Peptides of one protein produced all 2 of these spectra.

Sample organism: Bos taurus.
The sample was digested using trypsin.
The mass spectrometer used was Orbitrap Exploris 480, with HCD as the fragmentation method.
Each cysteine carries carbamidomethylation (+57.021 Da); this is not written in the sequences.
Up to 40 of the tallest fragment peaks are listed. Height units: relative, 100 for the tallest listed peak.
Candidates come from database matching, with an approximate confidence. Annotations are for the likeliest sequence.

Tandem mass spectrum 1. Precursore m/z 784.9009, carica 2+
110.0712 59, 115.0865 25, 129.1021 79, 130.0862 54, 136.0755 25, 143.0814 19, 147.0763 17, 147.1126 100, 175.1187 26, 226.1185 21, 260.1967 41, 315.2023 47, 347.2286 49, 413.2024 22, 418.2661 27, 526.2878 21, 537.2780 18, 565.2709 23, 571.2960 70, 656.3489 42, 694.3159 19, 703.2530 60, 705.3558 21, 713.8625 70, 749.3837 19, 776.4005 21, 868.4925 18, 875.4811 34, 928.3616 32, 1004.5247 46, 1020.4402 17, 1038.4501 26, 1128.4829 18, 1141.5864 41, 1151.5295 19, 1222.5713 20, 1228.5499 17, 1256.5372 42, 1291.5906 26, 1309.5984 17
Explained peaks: [(147.1126, "y1 +K"), (260.1967, "y2 +L"), (347.2286, "y3 +S"), (418.2661, "y4 +A"), (875.4811, "y8"), (1004.5247, "y9 +E"), (1141.5864, "y10 +H"), (571.2960, "y10^2"), (656.3489, "y12^2 +GL"), (713.8625, "y13^2 +D"), (749.3837, "y14^2 +A"), (143.0814, "b2 +AA"), (565.2709, "b6"), (694.3159, "b7 +E"), (1038.4501, "b10 +NET"), (1151.5295, "b11 +L"), (1222.5713, "b12 +A"), (1309.5984, "b13 +S"), (129.1021, "y1-H2O"), (130.0862, "y1-NH3"), (705.3558, "y13-NH3^2"), (1020.4402, "b10-H2O"), (1291.5906, "b13-H2O"), (115.0865, "a2"), (537.2780, "a6"), (110.0712, "immonium H")]
Top hit: AADGLHENETLASLK
Probability: 0.99

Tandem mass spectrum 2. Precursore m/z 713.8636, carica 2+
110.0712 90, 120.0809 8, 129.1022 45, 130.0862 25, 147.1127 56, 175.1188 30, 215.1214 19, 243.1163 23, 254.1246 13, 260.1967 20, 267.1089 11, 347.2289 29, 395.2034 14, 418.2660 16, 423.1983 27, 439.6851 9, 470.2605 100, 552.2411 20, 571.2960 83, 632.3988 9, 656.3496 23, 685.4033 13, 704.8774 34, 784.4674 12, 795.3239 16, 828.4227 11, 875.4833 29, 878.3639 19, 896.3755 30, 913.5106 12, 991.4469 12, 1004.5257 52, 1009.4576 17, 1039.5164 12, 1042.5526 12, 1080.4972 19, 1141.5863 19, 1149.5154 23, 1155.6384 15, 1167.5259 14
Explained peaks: [(147.1127, "y1 +K"), (260.1967, "y2 +L"), (347.2289, "y3 +S"), (418.2660, "y4 +A"), (632.3988, "y6 +TL"), (875.4833, "y8 +NE"), (1004.5257, "y9 +E"), (1141.5863, "y10 +H"), (571.2960, "y10^2"), (656.3496, "y12^2 +GL"), (423.1983, "b4"), (552.2411, "b5 +E"), (795.3239, "b7 +NE"), (896.3755, "b8 +T"), (1009.4576, "b9 +L"), (1080.4972, "b10 +A"), (1167.5259, "b11 +S"), (129.1022, "y1-H2O"), (130.0862, "y1-NH3"), (878.3639, "b8-H2O"), (439.6851, "b8-H2O^2"), (991.4469, "b9-H2O"), (1149.5154, "b11-H2O"), (395.2034, "a4"), (267.1089, "internal HE"), (110.0712, "immonium H")]
Top hit: DGLHENETLASLK
Probability: 0.99

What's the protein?
Guanine nucleotide-binding protein subunit beta-5 (GNB5, A0A3S5ZPL0).

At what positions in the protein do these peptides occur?
AADGLHENETLASLK (101-115), DGLHENETLASLK (103-115).

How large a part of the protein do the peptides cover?
15 out of 452 residues (3%).